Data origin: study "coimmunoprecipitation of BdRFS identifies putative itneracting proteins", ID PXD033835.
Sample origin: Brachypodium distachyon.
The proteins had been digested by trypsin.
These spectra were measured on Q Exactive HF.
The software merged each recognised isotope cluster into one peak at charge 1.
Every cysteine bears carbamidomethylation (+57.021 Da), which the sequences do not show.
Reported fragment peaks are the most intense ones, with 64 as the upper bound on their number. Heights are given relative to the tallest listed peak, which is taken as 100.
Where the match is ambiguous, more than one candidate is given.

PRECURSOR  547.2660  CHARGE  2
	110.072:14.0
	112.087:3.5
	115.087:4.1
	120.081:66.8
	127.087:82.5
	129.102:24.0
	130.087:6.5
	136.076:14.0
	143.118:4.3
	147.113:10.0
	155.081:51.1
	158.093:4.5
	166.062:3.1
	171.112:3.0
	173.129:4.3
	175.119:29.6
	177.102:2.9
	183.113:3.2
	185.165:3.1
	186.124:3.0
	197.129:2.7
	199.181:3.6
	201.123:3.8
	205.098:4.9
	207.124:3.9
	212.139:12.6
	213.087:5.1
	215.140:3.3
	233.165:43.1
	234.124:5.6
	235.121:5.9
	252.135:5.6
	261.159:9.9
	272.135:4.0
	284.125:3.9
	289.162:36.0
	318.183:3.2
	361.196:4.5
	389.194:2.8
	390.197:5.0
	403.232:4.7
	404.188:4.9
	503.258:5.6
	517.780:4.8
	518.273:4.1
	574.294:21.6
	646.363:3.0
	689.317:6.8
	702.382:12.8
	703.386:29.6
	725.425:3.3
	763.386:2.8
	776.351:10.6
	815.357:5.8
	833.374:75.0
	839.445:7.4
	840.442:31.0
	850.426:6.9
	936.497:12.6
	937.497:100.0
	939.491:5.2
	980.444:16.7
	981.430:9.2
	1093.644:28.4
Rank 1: IFGSDAVDNR (99%)
PTMs: none
Calculated mass: 1092.5200 Da
Bonds covered: 9 of 9
Protein match: Amidase domain-containing protein (LOC100844843, I1J3T5)
Location: 235-244
Matched peaks: y8 at 833.374 | Imm-F at 120.081 | a2 at 233.165 | y2 at 289.162 | y1 at 175.119 | y5 at 574.294 | y9 at 980.444 | y7 at 776.351 | b2 at 261.159 | y6 at 689.317 | y8-H2O at 815.357 | y4 at 503.258 | y3 at 404.188 | y1-NH3 at 158.093 | y2-NH3 at 272.135 | Imm-R-NH3 at 112.087 | b3 at 318.183